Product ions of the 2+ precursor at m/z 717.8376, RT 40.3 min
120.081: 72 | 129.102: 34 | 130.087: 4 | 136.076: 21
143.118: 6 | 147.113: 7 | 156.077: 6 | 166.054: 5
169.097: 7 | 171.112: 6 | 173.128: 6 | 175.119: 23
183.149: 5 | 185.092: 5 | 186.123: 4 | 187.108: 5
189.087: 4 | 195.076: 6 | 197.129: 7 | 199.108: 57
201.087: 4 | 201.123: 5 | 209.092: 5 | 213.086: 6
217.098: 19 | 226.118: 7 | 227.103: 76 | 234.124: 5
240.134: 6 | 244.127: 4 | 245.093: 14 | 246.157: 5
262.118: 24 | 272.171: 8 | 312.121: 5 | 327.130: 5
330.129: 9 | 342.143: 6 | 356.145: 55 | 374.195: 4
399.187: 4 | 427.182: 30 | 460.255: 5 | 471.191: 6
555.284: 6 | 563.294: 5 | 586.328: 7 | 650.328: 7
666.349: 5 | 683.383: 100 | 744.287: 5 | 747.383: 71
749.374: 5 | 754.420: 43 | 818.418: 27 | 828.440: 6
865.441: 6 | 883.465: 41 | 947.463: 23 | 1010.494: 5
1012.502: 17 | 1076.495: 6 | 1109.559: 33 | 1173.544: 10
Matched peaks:
* 120.081 = imm(F)
* 175.119 = y(1)
* 234.124 = a(2)
* 245.093 = b(2)-NH3
* 246.157 = y(2)
* 262.118 = b(2)
* 312.121 = int(EEA-H2O)
* 330.129 = int(EEA)
* 342.143 = b(3)-NH3
* 356.145 = int(PEE)
* 374.195 = y(7)++
* 427.182 = int(PEEA)
* 471.191 = b(4)-NH3
* 563.294 = y(5)
* 586.328 = y(6)-CH4SO
* 650.328 = y(6)
* 683.383 = y(7)-CH4SO
* 747.383 = y(7)
* 754.420 = y(8)-CH4SO
* 818.418 = y(8)
* 883.465 = y(9)-CH4SO
* 947.463 = y(9)
* 1012.502 = y(10)-CH4SO
* 1076.495 = y(10)
* 1109.559 = y(11)-CH4SO
* 1173.544 = y(11)
Putative peptide: FNPEEAPSGM[+15.9949]LAR - likely; or FNPEEAPSGM[+15.9949]IAR - long shot
Mass alone cannot separate the I and L versions.
Measured neutral mass: 1433.661 Da

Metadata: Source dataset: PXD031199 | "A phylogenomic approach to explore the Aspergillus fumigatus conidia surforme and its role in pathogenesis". Conditions of this sample: material: conidial surface peptides (trypsin shaving); medium: potato dextrose agar. Digestion was done with trypsin. Instrument used: Q Exactive HF.